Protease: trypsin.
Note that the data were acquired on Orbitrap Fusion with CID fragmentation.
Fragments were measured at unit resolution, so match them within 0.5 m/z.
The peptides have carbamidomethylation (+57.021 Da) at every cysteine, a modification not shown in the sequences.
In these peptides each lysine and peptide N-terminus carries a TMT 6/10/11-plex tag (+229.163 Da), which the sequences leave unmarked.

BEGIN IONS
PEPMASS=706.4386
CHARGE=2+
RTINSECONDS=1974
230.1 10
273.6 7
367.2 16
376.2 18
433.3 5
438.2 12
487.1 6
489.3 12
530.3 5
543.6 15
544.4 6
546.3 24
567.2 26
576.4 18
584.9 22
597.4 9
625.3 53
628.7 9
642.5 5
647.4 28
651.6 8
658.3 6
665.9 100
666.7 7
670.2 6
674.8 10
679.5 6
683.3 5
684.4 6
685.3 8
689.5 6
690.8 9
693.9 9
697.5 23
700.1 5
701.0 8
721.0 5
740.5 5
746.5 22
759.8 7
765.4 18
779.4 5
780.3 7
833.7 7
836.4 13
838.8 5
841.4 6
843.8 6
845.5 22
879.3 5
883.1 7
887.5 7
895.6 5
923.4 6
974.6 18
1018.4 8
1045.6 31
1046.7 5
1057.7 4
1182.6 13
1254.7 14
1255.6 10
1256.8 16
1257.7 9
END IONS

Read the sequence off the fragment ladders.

Converting the precursor at m/z 706.4386 (2+) to neutral mass gives 1410.863 Da.

From a start of water plus a proton (19.018), the y ions read from the C-terminal end:
y1 376.2: +357.2 = K(+229.16)
y2 489.3: +113.1 = L/I
y3 576.4: +87.1 = S
y4 647.4: +71.0 = A
y5 746.5: +99.1 = V
y6 845.5: +99.0 = V
y7 974.6: +129.1 = E
y8 1045.6: +71.0 = A
Whole peptide (MH+) minus the last y ion: 366.3 = H with the terminal +229.16

b ions, from the N-terminus, starting at a proton (1.007):
b1 367.2: +366.2 = H with the terminal +229.16
b2 438.2: +71.0 = A
b3 567.2: +129.0 = E
b5 765.4: +198.2 = a gap (could be P + T, or V + V, in either order)
b6 836.4: +71.0 = A
b7 923.4: +87.0 = S
Last b -> MH+ - H2O (whole peptide): 470.5 = a gap (could be K(+229.16) + L/I, in either order)

matched_peptide = HAEVVASIK; calculated_mass = 1410.860 Da. The masses do not tell L from I, so that choice is not read from the ladders.

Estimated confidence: very high
Peak assignments:
376.2  y1
489.3  y2
576.4  y3
647.4  y4
746.5  y5
845.5  y6
974.6  y7
1045.6  y8
367.2  b1
438.2  b2
567.2  b3
765.4  b5
836.4  b6
923.4  b7
697.5  p-H2O++
1046.7  y8 isotope